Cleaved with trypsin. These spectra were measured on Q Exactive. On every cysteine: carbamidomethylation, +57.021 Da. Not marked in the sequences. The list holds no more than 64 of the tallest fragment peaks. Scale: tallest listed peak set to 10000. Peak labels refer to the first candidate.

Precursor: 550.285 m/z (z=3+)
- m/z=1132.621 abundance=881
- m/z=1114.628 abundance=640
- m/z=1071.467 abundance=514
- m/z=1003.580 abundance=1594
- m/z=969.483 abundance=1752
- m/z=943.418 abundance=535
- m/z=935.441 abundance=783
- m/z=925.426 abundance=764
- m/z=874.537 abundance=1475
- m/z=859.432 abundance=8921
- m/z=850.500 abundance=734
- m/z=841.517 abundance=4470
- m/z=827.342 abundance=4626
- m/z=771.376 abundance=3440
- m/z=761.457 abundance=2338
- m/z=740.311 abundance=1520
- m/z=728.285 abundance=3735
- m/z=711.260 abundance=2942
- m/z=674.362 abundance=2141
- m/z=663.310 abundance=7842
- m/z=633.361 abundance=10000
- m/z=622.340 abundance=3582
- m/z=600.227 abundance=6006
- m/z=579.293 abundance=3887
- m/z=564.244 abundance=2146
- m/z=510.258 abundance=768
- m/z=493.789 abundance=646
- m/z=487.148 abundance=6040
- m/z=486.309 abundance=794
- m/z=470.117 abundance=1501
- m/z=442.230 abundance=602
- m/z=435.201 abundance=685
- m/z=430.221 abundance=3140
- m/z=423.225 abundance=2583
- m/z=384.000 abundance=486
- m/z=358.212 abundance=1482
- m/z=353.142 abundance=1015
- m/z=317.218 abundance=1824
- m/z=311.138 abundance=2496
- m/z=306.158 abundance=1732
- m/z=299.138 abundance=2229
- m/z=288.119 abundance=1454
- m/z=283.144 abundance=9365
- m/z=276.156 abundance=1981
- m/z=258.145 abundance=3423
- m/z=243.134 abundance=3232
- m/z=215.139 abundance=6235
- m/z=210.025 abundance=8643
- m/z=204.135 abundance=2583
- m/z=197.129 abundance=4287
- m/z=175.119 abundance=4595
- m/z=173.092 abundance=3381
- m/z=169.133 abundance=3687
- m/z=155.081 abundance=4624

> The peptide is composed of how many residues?
The peptide is 14 residues long.

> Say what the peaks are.
y5	633.36
y2-H2O	258.15
a2	173.09
y3	423.23
y6	761.46
y11^2+	674.36
y2	276.16
y8	1003.58
internal PLF	358.21
y7	874.54
y9	1132.62
internal KPLF	486.31

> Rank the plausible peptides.
EATSQEELKPLFEK [99%]

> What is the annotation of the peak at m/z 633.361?
m/z: 633.361 | Ion: y5 | Description: the last 5 residues (PLFEK), charge 1+

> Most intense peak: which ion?
At m/z 633.361 the ion is y5, which denotes the last 5 residues (PLFEK), charge 1+.